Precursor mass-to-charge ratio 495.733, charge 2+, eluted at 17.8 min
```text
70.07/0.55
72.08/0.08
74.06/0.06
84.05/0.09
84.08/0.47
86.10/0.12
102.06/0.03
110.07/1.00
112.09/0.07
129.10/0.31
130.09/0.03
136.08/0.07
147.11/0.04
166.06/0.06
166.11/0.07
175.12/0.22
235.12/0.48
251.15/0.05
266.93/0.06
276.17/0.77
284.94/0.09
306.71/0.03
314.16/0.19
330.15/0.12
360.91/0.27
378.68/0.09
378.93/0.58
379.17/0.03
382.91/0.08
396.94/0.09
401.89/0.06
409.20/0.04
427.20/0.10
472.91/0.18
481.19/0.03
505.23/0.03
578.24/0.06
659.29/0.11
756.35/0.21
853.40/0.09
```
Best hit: HPPHMDTR 99%
Elemental formula: C41H63N15O12S | Explained intensity: 58% | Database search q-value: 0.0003
Peak identities: immonium P at 70.07, immonium T at 74.06, immonium H at 110.07, immonium R-NH3 at 112.09, y1 at 175.12, b2 at 235.12, y2 at 276.17, b3-H2O at 314.16, y5 2+ at 330.15, y6 2+ at 378.68, y7 2+ at 427.20, internal PHMD at 481.19, internal PPHMD at 578.24, y5 at 659.29, y6 at 756.35, y7 at 853.40

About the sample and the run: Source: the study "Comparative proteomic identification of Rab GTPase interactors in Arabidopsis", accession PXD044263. This sample is of Arabidopsis thaliana origin. Sample details: strain: Col-0; material: roots; treatment: naphthyl acetic acid; dose: 5 µM; time: 3 days after treatment (17 days growth); medium: 0.3x Murashige and Skoog, 1% sucrose, liquid; extract: anti-GFP co-immunoprecipitation of crosslinked microsomes. For digestion, trypsin was used. MS instrument: Q Exactive.